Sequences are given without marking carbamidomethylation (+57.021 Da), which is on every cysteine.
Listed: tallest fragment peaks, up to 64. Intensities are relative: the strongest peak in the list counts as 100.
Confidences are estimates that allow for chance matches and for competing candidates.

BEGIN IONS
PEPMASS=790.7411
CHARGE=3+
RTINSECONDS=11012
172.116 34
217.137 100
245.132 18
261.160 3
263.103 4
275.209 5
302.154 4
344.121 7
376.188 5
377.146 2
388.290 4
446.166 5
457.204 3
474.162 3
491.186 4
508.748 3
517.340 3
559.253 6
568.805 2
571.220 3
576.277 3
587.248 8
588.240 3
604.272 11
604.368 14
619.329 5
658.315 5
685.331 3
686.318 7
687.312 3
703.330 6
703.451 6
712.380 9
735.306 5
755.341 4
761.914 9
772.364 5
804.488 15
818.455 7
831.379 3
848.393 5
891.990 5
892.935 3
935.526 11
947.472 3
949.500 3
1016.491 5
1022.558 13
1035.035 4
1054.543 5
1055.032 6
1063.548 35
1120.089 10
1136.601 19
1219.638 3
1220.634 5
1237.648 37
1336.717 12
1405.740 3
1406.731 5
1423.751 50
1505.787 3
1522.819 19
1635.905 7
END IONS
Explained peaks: 275.21 [y2]; 388.29 [y3]; 517.34 [y4]; 604.37 [y5]; 804.49 [y7]; 935.53 [y8]; 1022.56 [y9]; 1136.60 [y10]; 568.81 [y10^2]; 1237.65 [y11]; 619.33 [y11^2]; 1336.72 [y12]; 1423.75 [y13]; 712.38 [y13^2]; 1522.82 [y14]; 761.91 [y14^2]; 1635.91 [y15]; 818.46 [y15^2]; 891.99 [y16^2]; 949.50 [y17^2]; 1035.04 [y19^2]; 1063.55 [y20^2]; 1120.09 [y21^2]; 245.13 [b2]; 302.15 [b3]; 848.39 [b8]; 947.47 [b9]; 1219.64 [y11-18]; 1220.63 [y11-17]; 1405.74 [y13-18]; 1406.73 [y13-17]; 1505.79 [y14-17]; 1054.54 [y20-18^2]; 1055.03 [y20-17^2]; 571.22 [b6-17]; 831.38 [b8-17]; 1016.49 [b10-18]; 217.14 [a2]; 261.16 [internal FL]; 263.10 [internal DF]; 344.12 [internal GGND]; 376.19 [internal DFL]; 377.15 [internal NDF]
Peptide: MLGGNDFLVSVTNSMTVSELKK, 0.99
PTMs: none
Chemical formula: C102H172N26O34S2
Protein: Ubiquitin-like protein ISG15 (Isg15, Q64339)
Residues: 9-30
Neutral mass: 2369.201 Da
Residues the ladder does not order: G4-N5, T16-V17

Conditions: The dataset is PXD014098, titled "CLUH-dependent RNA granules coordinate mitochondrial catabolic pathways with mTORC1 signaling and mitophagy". The sample was obtained from Mus musculus. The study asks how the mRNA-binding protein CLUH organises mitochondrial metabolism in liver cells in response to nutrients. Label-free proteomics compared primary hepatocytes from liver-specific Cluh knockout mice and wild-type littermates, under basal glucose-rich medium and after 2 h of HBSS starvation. The sample: material: primary hepatocytes; genotype: liver-specific Cluh knockout. The proteins were cleaved with trypsin. How were the spectra acquired? On Q Exactive, using HCD.